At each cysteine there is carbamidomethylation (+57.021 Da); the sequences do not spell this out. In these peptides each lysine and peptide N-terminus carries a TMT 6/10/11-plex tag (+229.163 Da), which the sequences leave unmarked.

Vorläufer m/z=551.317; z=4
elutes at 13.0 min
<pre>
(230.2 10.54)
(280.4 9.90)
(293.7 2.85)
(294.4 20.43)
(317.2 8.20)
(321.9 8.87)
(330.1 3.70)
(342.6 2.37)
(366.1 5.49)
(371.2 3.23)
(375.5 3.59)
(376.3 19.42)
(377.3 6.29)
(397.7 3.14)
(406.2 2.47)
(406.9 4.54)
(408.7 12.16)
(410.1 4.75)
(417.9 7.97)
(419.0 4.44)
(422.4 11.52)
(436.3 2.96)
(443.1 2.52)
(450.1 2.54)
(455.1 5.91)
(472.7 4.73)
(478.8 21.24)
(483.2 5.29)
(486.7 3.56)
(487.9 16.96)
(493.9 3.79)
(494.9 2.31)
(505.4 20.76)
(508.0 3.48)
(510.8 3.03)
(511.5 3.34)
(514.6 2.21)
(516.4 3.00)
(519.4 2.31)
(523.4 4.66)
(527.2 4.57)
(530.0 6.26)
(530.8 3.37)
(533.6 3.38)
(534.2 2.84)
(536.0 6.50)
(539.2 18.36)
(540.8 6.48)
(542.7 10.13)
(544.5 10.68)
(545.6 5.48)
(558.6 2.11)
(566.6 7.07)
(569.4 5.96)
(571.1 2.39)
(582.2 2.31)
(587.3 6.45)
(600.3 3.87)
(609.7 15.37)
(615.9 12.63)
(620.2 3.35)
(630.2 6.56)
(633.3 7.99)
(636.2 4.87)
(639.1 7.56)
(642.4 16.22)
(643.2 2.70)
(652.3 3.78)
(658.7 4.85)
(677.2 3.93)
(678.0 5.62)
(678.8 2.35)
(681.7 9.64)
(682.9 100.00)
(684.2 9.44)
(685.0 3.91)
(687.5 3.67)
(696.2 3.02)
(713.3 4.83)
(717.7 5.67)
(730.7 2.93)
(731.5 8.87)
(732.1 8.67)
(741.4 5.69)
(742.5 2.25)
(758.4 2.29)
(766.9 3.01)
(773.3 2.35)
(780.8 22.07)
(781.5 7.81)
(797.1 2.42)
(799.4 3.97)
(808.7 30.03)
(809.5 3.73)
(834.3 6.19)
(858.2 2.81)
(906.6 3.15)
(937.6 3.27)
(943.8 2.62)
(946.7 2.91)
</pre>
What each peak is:
mz,ion
294.4,b1++
321.9,y3++
376.3,y1
377.3,y1 M+1
505.4,y2
609.7,b12+++
642.4,y3
643.2,y3 M+1
731.5,b9++
741.4,y4
742.5,y4 M+1
780.8,b10++
808.7,y12++
937.6,y6
Sequence: KPQSSEQPVVHEK + a sodium ion in place of a proton (+21.982 Da) (site open)
ID confidence: good, 90%

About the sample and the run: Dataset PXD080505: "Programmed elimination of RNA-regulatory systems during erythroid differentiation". Species in the dataset: Homo sapiens and Mus musculus. The sample: material: sorted blood reticulocytes; method: TMT multiplexed, SPS-MS3 with FAIMS; fraction: BPRP fraction 07. For digestion, trypsin was used. Fragmentation type: CID. The fragment scans are low resolution (about ±0.5 m/z).